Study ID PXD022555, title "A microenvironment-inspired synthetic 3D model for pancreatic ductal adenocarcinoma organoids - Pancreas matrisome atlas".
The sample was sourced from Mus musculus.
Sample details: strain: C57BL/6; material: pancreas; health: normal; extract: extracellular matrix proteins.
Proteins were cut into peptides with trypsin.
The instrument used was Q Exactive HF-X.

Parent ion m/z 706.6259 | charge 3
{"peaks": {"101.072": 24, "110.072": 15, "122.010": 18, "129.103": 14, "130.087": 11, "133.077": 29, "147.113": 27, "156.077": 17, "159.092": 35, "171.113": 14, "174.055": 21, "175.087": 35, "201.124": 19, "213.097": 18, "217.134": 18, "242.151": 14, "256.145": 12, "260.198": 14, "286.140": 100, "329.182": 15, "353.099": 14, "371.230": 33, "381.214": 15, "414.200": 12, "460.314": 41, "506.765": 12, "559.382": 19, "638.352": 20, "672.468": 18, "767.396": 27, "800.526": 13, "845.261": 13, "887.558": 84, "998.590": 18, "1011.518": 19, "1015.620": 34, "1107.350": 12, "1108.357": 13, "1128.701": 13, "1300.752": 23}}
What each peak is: {"y1 +K": 147.113, "y3 +AY": 381.214, "y6 +GTV": 638.352, "y7 +E": 767.396, "y9 +PF": 1011.518, "b9": 1107.350, "y1-H2O": 129.103, "y1-NH3": 130.087, "int GTVA": 329.182, "imm(H)": 110.072, "imm(W)": 159.092, "b9 13C": 1108.357}
Best match: GW[Dioxidation]GPHC[Methylthio]EIC[Methylthio]PFEGTVAYK - very weak, 35%; else another sequence or form - moderate, 65%
Observed mass: 2116.856 Da